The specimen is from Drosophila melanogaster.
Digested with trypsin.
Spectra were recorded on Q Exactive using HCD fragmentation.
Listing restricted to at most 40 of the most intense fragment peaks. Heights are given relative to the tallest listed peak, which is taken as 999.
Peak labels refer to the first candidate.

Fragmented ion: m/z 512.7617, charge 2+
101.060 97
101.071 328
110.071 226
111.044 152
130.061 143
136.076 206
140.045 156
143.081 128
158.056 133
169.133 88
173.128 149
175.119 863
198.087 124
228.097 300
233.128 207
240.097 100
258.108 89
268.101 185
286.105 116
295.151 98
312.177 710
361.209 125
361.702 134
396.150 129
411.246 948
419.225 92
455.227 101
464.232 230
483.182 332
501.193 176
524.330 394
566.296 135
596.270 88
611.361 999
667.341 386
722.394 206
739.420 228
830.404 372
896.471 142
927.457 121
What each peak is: 101.071 [imm(Q)]; 110.071 [imm(H)]; 143.081 [a1]; 175.119 [y1]; 258.108 [a2]; 286.105 [b2]; 295.151 [y2-17]; 312.177 [y2]; 361.209 [y6-18^2]; 361.702 [y6-17^2]; 396.150 [b3-18]; 411.246 [y3]; 483.182 [b4-18]; 501.193 [b4]; 524.330 [y4]; 596.270 [b5-18]; 611.361 [y5]; 722.394 [y6-17]; 739.420 [y6]
Candidates, best first:
1. (+42.01)-QDQSLVHR, probability 90%
PTMs: acetylation on the N-terminus; Chemical formula: C42H69N15O15; Calculated mass: 1023.5098 Da; Mass error: -0.9 ppm; Matched intensity: 64%; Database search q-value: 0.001; Taxon: Drosophila melanogaster; Precursor neutral mass: 1023.509 Da; Order not fixed by the main ion series: Q1-D2